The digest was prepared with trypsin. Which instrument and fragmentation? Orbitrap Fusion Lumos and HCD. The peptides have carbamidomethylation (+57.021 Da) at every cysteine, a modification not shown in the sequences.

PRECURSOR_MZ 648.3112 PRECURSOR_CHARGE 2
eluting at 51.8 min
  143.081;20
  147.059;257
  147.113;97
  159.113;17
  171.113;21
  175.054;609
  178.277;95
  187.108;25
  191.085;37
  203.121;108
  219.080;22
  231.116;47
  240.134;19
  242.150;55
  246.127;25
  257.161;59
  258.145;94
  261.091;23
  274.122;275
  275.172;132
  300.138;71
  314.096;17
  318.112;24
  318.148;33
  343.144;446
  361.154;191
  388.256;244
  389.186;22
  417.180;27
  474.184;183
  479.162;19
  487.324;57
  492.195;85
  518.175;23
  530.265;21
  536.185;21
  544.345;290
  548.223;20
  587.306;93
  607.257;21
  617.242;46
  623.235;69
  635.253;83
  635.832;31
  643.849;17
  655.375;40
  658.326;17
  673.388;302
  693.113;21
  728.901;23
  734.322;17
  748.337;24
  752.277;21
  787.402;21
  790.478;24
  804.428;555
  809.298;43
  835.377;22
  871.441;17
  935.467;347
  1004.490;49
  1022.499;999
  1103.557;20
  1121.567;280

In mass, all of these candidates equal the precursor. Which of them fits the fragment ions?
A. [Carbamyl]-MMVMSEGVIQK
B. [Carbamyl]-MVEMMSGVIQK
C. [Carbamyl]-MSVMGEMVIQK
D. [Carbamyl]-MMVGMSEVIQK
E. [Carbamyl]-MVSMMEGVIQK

Option E: [Carbamyl]-MVSMMEGVIQK. Count of matched b and y ions: 11 for A, 11 for B, 11 for C, 7 for D and 17 for E.

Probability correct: 90%
Labelled peaks: 147.059 a_1; 147.113 y_1; 159.113 internal VS-28; 175.054 b_1; 187.108 internal VS; 191.085 internal SM-28; 219.080 internal SM; 242.150 internal IQ; 246.127 a_2; 257.161 y_2-18; 258.145 y_2-17; 261.091 internal ME; 274.122 b_2; 275.172 y_2; 300.138 internal VSM-18; 318.112 internal MEG; 318.148 internal VSM; 343.144 b_3-18; 361.154 b_3; 388.256 y_3; 417.180 internal MEGV; 474.184 b_4-18; 479.162 internal SMME; 487.324 y_4; 492.195 b_4; 544.345 y_5; 623.235 b_5; 655.375 y_6-18; 673.388 y_6; 752.277 b_6; 787.402 y_7-17; 804.428 y_7; 809.298 b_7; 935.467 y_8; 1004.490 y_9-18; 1022.499 y_9; 1103.557 y_10-18; 1121.567 y_10